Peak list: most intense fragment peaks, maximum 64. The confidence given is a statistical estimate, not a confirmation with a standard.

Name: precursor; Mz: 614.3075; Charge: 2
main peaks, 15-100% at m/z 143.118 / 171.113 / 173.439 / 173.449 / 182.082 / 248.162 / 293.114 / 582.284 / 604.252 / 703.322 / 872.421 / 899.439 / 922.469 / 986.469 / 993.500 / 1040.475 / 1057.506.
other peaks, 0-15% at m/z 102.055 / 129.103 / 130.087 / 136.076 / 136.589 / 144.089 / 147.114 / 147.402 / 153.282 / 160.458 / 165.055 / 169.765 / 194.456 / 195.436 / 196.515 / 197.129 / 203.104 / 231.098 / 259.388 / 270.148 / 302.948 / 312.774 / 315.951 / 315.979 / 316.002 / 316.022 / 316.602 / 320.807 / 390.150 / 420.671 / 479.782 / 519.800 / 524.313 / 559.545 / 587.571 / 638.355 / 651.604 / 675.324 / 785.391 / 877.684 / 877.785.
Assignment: AVANSM[+15.9949]NYLTK
Assignment confidence: secure
Modifications: oxidation on M6
Calculated mass: 1226.5965 Da
Mass error: +3.2 ppm
Share of listed intensity explained: 42%
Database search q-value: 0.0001
Species: Homo sapiens
Residues the ladder does not order: A1-V2, Y8-L9
Fragment assignments: 143.12: a(2) | 1057.51: y(9) | 171.11: b(2) | 872.42: y(7) | 986.47: y(8) | 922.47: y(8)-CH4SO | 248.16: y(2) | 1040.48: y(9)-NH3 | 136.08: Imm-Y | 129.10: y(1)-H2O | 785.39: y(6) | 147.11: y(1) | 524.31: y(4) | 638.36: y(5) | 130.09: y(1)-NH3

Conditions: The sample under study is from Homo sapiens. Enzyme: none (no digestion step). Acquired on Orbitrap Fusion.